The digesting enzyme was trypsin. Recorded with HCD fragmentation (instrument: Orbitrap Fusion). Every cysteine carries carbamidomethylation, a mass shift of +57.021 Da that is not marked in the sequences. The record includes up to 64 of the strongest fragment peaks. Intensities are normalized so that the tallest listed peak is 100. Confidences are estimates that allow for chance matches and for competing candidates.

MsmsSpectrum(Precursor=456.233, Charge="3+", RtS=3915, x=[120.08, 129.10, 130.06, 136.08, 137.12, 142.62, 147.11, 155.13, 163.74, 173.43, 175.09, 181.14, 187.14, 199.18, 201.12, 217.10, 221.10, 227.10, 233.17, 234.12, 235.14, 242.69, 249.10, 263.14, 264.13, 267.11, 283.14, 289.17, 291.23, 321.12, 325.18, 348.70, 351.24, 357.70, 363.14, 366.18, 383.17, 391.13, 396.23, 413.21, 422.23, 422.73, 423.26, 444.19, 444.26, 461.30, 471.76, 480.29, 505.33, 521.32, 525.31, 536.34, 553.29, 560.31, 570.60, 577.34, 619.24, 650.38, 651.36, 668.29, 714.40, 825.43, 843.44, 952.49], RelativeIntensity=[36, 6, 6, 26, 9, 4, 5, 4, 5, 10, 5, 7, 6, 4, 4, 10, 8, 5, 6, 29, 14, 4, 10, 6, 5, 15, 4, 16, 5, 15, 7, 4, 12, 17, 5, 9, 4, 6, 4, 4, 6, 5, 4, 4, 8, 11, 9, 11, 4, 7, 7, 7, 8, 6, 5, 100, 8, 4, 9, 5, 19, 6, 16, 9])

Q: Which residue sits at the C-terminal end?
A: R = arginine.

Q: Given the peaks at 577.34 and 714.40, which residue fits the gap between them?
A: The spacing comes out at 137.06. That corresponds to histidine (H), residue mass 137.06.

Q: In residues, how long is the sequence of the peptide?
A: Its length is 11 residues.

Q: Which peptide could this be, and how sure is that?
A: NFYVEHPEVAR(+6)
How sure: 0.99

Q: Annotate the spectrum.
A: 120.08 is imm F, 136.08 is imm Y, 181.14 is y1, 227.10 is internal PE, 234.12 is a2, 235.14 is internal YV-CO, 249.10 is internal EH-H2O, 263.14 is internal YV, 267.11 is internal EH, 289.17 is y5++, 348.70 is y6-H2O++, 351.24 is y3, 357.70 is y6++, 366.18 is internal VEH, 413.21 is y7-H2O++, 471.76 is y8++, 480.29 is y4, 553.29 is y9++, 560.31 is y5-NH3, 577.34 is y5, 714.40 is y6, 825.43 is y7-H2O, 843.44 is y7